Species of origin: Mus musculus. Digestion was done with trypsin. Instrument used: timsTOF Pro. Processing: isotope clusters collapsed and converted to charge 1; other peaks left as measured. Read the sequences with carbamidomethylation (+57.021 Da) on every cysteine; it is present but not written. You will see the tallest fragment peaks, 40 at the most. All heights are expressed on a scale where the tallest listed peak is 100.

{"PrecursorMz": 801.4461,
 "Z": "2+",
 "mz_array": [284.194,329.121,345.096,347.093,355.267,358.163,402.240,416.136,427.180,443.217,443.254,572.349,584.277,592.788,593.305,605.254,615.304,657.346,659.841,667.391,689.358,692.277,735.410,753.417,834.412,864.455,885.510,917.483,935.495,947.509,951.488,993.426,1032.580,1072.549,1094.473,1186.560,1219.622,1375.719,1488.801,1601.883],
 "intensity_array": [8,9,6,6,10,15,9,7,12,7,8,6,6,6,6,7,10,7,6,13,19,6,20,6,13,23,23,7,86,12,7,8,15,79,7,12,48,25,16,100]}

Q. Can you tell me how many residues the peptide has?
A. Length: 14 residues.

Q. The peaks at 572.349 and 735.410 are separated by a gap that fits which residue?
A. A difference of 163.061 is observed; it matches tyrosine (Y), residue mass 163.063.

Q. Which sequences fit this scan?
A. LIGVFHAEYGLLNR - 99%

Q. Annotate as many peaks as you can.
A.
  284.194 b3
  402.240 y3
  572.349 y5
  659.841 y11++
  667.391 b6
  735.410 y6
  864.455 y7
  917.483 y8-H2O
  935.495 y8
  1072.549 y9
  1219.622 y10
  1375.719 y12
  1488.801 y13
  1601.883 p

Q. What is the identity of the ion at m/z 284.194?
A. The ion b3 gives the peak at m/z 284.194; it corresponds to the first 3 residues (LIG), charge 1+.

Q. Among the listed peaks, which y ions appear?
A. y3, y5, y6, y7, y8, y9, y10, y11, y12 and y13.